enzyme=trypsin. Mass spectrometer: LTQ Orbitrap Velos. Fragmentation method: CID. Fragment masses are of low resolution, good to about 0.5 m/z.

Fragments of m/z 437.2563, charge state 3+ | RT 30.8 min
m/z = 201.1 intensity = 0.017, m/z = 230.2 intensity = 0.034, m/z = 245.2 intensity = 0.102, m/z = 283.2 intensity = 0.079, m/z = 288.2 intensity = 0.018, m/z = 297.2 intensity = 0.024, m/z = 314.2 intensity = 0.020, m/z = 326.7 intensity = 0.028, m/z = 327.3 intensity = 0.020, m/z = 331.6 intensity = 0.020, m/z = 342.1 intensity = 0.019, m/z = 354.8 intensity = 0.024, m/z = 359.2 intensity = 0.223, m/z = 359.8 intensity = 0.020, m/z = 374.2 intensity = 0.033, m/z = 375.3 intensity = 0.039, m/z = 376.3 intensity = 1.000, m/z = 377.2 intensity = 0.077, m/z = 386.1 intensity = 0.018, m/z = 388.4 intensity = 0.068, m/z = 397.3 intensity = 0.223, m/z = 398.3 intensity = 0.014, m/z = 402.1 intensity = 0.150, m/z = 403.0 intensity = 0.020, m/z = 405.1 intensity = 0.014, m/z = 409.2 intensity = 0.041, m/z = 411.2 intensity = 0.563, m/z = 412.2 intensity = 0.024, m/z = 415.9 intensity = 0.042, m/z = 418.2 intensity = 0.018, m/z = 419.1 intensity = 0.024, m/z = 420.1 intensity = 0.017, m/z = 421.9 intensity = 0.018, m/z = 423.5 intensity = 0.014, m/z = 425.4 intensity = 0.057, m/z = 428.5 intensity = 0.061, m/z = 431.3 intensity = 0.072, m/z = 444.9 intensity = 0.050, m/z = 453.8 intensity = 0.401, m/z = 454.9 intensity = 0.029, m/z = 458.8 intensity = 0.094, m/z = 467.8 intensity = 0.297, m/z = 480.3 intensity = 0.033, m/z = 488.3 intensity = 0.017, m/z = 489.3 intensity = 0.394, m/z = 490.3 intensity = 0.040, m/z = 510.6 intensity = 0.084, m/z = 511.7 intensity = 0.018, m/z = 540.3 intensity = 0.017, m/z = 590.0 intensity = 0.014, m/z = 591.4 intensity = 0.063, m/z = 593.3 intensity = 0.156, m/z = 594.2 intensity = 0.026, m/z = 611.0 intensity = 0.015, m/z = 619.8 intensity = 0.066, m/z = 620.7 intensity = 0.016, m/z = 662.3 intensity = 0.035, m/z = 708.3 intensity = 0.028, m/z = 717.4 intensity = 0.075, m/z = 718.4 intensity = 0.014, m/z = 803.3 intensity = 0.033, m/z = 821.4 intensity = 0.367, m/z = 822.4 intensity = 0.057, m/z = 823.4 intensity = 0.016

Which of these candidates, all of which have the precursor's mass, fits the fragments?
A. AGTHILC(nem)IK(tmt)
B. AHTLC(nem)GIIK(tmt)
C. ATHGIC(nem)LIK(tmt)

A.

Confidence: firm, 99%
Fragment matches:
mz,ion
376.3,y1
411.2,b7²⁺
489.3,y2
821.4,b7
467.8,b8²⁺
359.2,y1-NH3 or y3²⁺
593.3,b6
402.1,b7-H2O²⁺
245.2,y2²⁺
458.8,b8-H2O²⁺
377.2,y1 iso1
717.4,y3
619.8,y8²⁺
591.4,y7²⁺
822.4,b7 iso1
415.9,y4²⁺
490.3,y2 iso1
230.2,b3
803.3,b7-H2O
480.3,b5
594.2,b6 iso1
297.2,b6²⁺
718.4,y3 iso1